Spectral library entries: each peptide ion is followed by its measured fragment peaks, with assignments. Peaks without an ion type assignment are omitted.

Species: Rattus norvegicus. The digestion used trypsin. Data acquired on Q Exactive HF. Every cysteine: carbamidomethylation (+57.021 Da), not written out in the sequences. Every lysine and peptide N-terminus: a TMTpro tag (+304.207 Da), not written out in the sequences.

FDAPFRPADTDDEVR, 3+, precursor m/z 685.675
120.081 Th / 122 <imm(F)>; 158.092 Th / 121 <y1-NH3+>; 175.119 Th / 485 <y1+>; 305.215 Th / 140 <intact tag>; 403.230 Th / 277 <y3+>; 518.257 Th / 328 <y4+>; 567.310 Th / 420 <b2+>; 638.348 Th / 286 <b3+>; 734.333 Th / 434 <y6+>; 1017.449 Th / 699 <y9+>
1321.687 Th / 123 <b9+>; 1400.646 Th / 120 <y12-NH3+>; 1488.709 Th / 999 <y13+>; 1537.763 Th / 119 <b11+>; 1652.788 Th / 309 <b12+>; 1781.831 Th / 153 <b13+>; 2055.010 Th / 369 <precursor+>
Conf.: 99%

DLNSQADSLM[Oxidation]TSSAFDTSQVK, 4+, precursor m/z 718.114
120.081 Th / 193 <imm(F)>; 216.098 Th / 126 <int SQ>; 249.090 Th / 65 <int M[Oxidation]T>; 263.102 Th / 51 <int FD>; 420.241 Th / 195 <b1+>; 451.320 Th / 999 <y1+>; 533.325 Th / 231 <b2+>; 550.388 Th / 604 <y2+>; 647.368 Th / 483 <b3+>; 660.437 Th / 84 <y3-H2O+>
661.420 Th / 122 <y3-NH3+>; 678.447 Th / 169 <y3+>; 706.404 Th / 48 <a4+>; 716.390 Th / 189 <b4-H2O+>; 734.399 Th / 311 <b4+>; 748.453 Th / 46 <y4-NH3+>; 765.479 Th / 151 <y4+>; 844.445 Th / 55 <b5-H2O+>; 845.432 Th / 56 <b5-NH3+>; 862.458 Th / 294 <b5+>
866.526 Th / 81 <y5+>; 933.495 Th / 296 <b6+>; 981.553 Th / 80 <y6+>; 1031.498 Th / 53 <b7-NH3+>; 1048.523 Th / 227 <b7+>; 1117.542 Th / 251 <b8-H2O+>; 1128.623 Th / 59 <y7+>; 1135.554 Th / 261 <b8+>; 1230.626 Th / 154 <b9-H2O+>; 1248.640 Th / 156 <b9+>
1377.660 Th / 46 <b10-H2O+>; 1395.673 Th / 82 <b10+>
Conf.: 99%

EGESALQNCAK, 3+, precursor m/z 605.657
242.150 Th / 48 <int LQ>; 243.109 Th / 36 <int QN>; 275.081 Th / 32 <int NC>; 305.214 Th / 53 <intact tag>; 434.257 Th / 82 <b1+>; 451.320 Th / 453 <y1+>; 491.278 Th / 41 <b2+>; 522.357 Th / 422 <y2+>; 592.325 Th / 24 <a3+>; 620.320 Th / 162 <b3+>
679.358 Th / 37 <a4+>; 682.387 Th / 229 <y3+>; 689.342 Th / 328 <b4-H2O+>; 707.353 Th / 390 <b4+>; 750.395 Th / 138 <a5+>; 760.379 Th / 258 <b5-H2O+>; 778.390 Th / 999 <b5+>; 796.429 Th / 228 <y4+>; 863.479 Th / 56 <a6+>; 873.463 Th / 19 <b6-H2O+>
891.474 Th / 321 <b6+>; 907.462 Th / 88 <y5-NH3+>; 924.488 Th / 40 <y5+>; 1019.532 Th / 84 <b7+>; 1133.575 Th / 32 <b8+>; 1293.604 Th / 30 <b9+>
Conf.: 99%

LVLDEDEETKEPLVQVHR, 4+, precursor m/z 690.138
175.119 Th / 173 <y1+>; 229.118 Th / 72 <int LD>; 245.077 Th / 195 <int DE>; 305.214 Th / 199 <intact tag>; 360.104 Th / 75 <int DED>; 418.298 Th / 326 <b1+>; 517.367 Th / 599 <b2+>; 539.305 Th / 167 <y4+>; 562.352 Th / 72 <int KE>; 630.451 Th / 371 <b3+>
638.373 Th / 215 <y5+>; 663.400 Th / 110 <int ETK>; 745.478 Th / 472 <b4+>; 751.457 Th / 114 <y6+>; 848.509 Th / 999 <y7+>; 874.521 Th / 186 <b5+>; 977.552 Th / 209 <y8+>; 989.547 Th / 305 <b6+>; 1118.590 Th / 122 <b7+>; 1409.854 Th / 179 <y9+>
1510.903 Th / 262 <y10+>; 1639.944 Th / 186 <y11+>; 1750.977 Th / 79 <y12-H2O+>; 1768.988 Th / 128 <y12+>; 1884.015 Th / 143 <y13+>
Conf.: 99%

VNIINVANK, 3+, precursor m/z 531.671
186.124 Th / 91 <int NV-CO>; 214.119 Th / 38 <int NV>; 228.134 Th / 77 <int NI>; 305.214 Th / 127 <intact tag>; 376.288 Th / 17 <a1+>; 404.283 Th / 94 <b1+>; 451.320 Th / 189 <y1+>; 518.326 Th / 664 <b2+>; 548.336 Th / 43 <y2-NH3+>; 565.362 Th / 337 <y2+>
603.415 Th / 170 <a3+>; 619.373 Th / 33 <y3-NH3+>; 631.410 Th / 999 <b3+>; 636.400 Th / 347 <y3+>; 735.469 Th / 49 <y4+>; 744.494 Th / 249 <b4+>; 830.541 Th / 25 <a5+>; 832.484 Th / 22 <y5-NH3+>; 849.510 Th / 88 <y5+>; 858.536 Th / 270 <b5+>
957.604 Th / 36 <b6+>
Conf.: 99%

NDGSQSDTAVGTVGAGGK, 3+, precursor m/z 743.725
305.214 Th / 50 <intact tag>; 419.257 Th / 53 <b1+>; 451.320 Th / 131 <y1+>; 508.341 Th / 245 <y2+>; 534.284 Th / 90 <b2+>; 565.363 Th / 628 <y3+>; 591.306 Th / 114 <b3+>; 636.400 Th / 220 <y4+>; 660.326 Th / 87 <b4-H2O+>; 678.338 Th / 221 <b4+>
693.421 Th / 999 <y5+>; 788.385 Th / 105 <b5-H2O+>; 792.489 Th / 136 <y6+>; 806.396 Th / 496 <b5+>; 893.428 Th / 252 <b6+>; 932.548 Th / 68 <y8-H2O+>; 950.559 Th / 156 <y8+>; 990.443 Th / 90 <b7-H2O+>; 1008.455 Th / 273 <b7+>; 1091.492 Th / 557 <b8-H2O+>
1109.502 Th / 604 <b8+>; 1162.528 Th / 665 <b9-H2O+>; 1180.539 Th / 553 <b9+>; 1261.597 Th / 48 <b10-H2O+>; 1279.609 Th / 231 <b10+>; 1336.629 Th / 84 <b11+>; 1419.668 Th / 104 <b12-H2O+>; 1575.761 Th / 69 <b14-H2O+>
Conf.: 99%